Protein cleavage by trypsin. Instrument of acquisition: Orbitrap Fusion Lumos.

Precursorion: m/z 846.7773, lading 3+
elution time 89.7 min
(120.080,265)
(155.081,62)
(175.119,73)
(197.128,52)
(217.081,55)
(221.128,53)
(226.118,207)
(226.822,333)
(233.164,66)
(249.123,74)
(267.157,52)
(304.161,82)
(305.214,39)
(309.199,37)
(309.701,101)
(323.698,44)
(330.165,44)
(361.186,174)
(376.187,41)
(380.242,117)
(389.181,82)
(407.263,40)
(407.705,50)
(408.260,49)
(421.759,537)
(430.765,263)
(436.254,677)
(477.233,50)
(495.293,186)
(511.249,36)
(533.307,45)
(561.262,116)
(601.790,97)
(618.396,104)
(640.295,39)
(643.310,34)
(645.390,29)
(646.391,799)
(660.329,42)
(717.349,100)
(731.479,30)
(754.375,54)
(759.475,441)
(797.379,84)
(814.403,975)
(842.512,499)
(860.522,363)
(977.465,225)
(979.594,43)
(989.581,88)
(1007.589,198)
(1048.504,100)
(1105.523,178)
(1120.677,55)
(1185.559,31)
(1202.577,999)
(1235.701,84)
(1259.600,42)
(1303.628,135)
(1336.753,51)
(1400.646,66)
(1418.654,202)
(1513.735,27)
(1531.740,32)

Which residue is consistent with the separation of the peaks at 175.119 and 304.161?
The separation is 129.042, consistent with glutamate (E) at residue mass 129.043.

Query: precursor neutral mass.
The expression (m/z − 1.00728) × 3 evaluates to 2537.310 Da.

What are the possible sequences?
1. [TMTpro]-MPIITFIDTPGAYPGVGAEER: 99%

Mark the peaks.
120.080 imm F; 155.081 PG internal; 175.119 y1; 217.081 DT internal; 221.128 TF-CO internal; 226.118 PGA internal; 249.123 TF internal; 304.161 y2; 305.214 tag ion; 330.165 IDT internal; 376.187 FID internal; 389.181 PGAY internal; 407.705 y8++; 408.260 a1; 436.254 b1; 477.233 TFID internal; 511.249 PGVGAE internal; 533.307 b2; 561.262 y5; 601.790 y12++; 618.396 a3; 646.391 b3; 660.329 y6; 717.349 y7; 731.479 a4; 759.475 b4; 797.379 y8-NH3; 814.403 y8; 842.512 b5-H2O; 860.522 b5; 977.465 y9; 979.594 a6; 989.581 b6-H2O; 1007.589 b6; 1048.504 y10; 1105.523 y11; 1120.677 b7; 1185.559 y12-NH3; 1202.577 y12; 1235.701 b8; 1303.628 y13; 1336.753 b9; 1400.646 y14-H2O; 1418.654 y14; 1513.735 y15-H2O; 1531.740 y15

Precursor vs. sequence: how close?
Expected m/z 846.7793; deviation -2.4 ppm.